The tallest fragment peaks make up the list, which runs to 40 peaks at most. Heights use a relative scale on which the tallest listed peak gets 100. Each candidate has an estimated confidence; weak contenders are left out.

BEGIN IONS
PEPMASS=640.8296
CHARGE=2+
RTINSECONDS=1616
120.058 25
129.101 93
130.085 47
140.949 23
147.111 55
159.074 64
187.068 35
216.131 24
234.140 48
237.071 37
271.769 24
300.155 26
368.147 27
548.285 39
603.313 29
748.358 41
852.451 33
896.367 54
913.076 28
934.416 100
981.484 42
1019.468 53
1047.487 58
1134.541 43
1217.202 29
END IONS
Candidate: GELEYRGELSK (99%)
Formula: C55H89N15O20
Intensity explained: 69%
Backbone bonds with an ion: 7 of 10
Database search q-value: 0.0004
Protein's organism: Arabidopsis thaliana
Stretches of unproven order: G1-E2, Y5-R6, G7-E8
Labelled peaks: 129.10: y1-H2O | 130.09: y1-NH3 | 147.11: y1 | 159.07: a2 | 187.07: b2 | 216.13: y2-H2O | 234.14: y2 | 300.16: b3 | 603.31: y10-H2O^2+ | 748.36: b6 | 852.45: y7 | 934.42: b8 | 981.48: y8 | 1047.49: b9 | 1134.54: b10

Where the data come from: Origin (species): Arabidopsis thaliana. Cleavage enzyme: trypsin. The instrument was Orbitrap Exploris 480, and the fragmentation method was HCD.